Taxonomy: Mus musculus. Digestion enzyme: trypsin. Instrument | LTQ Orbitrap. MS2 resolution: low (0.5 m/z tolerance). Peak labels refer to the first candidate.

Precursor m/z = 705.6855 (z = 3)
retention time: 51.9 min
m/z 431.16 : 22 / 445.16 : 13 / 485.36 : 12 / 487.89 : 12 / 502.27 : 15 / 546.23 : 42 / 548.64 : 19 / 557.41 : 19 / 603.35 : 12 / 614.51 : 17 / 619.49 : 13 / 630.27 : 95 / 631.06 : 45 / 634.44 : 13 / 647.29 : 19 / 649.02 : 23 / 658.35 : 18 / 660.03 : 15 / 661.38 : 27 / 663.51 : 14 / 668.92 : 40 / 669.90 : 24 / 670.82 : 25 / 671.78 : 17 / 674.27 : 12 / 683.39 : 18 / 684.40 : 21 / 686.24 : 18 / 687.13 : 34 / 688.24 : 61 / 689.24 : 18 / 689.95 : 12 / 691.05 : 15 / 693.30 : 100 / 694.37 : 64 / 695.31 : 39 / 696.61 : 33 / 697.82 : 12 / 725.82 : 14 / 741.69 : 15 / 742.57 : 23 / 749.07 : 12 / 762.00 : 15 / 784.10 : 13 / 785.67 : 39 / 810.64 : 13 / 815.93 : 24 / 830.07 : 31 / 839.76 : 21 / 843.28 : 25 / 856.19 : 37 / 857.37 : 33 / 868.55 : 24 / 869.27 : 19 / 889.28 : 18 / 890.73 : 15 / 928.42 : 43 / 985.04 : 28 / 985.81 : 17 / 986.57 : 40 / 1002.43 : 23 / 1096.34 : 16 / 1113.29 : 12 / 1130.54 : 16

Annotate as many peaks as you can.
y4 (431.16); y5 +D (546.23); y6 +F (693.30); y7 +Y (856.19); y11(2+) (687.13); y13(2+) +EQ (815.93); b8 (889.28); b8(2+) (445.16); b9 +L (1002.43); b10 +Q (1130.54); b11(2+) +E (630.27); b13(2+) +YF (785.67); b14(2+) +D (843.28); b16(2+) +GN (928.42); b17(2+) +L (985.04)

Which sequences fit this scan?
#1 DGKALEQFLQEYFDGNLK (99%)

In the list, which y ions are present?
y4, y5, y6, y7, y11 and y13.

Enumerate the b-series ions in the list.
b8, b9, b10, b11, b13, b14, b16 and b17.